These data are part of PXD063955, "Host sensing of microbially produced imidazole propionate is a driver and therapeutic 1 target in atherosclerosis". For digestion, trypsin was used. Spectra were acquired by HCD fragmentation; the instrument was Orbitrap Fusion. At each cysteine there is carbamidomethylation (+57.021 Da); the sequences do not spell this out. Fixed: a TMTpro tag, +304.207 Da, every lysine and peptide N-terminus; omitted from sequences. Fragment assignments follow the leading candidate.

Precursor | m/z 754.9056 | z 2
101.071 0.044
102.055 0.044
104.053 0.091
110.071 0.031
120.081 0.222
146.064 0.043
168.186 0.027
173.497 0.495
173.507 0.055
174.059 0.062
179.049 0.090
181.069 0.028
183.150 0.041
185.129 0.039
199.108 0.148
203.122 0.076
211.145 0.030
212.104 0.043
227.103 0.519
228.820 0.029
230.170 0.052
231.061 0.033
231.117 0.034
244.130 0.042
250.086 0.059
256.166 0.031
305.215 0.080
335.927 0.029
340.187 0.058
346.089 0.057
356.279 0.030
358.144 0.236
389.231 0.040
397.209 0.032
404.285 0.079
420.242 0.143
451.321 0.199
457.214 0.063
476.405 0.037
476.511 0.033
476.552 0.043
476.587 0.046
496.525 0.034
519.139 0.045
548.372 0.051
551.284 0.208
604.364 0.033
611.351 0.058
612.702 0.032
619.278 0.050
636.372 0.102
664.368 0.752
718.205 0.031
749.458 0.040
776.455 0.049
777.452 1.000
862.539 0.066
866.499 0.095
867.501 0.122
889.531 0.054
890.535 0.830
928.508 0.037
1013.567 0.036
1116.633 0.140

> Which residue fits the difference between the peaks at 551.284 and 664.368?
The match is leucine or isoleucine (L/I): gap 113.084, residue mass 113.084.

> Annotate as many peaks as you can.
619.278 → y6
420.242 → b1
551.284 → b2
664.368 → b3
777.452 → b4
890.535 → b5
1116.633 → b7
244.130 → y3-H2O
636.372 → a3
749.458 → a4
862.539 → a5
183.150 → internal-LP-CO
199.108 → internal-PE-CO
203.122 → internal-MV-CO
211.145 → internal-LP
227.103 → internal-PE
231.117 → internal-MV
340.187 → internal-LPE
358.144 → internal-PEM
457.214 → internal-PEMV
102.055 → E immonium
104.053 → M immonium
305.215 → intact tag

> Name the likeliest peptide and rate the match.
{"DMIILPEMVGS": 0.99}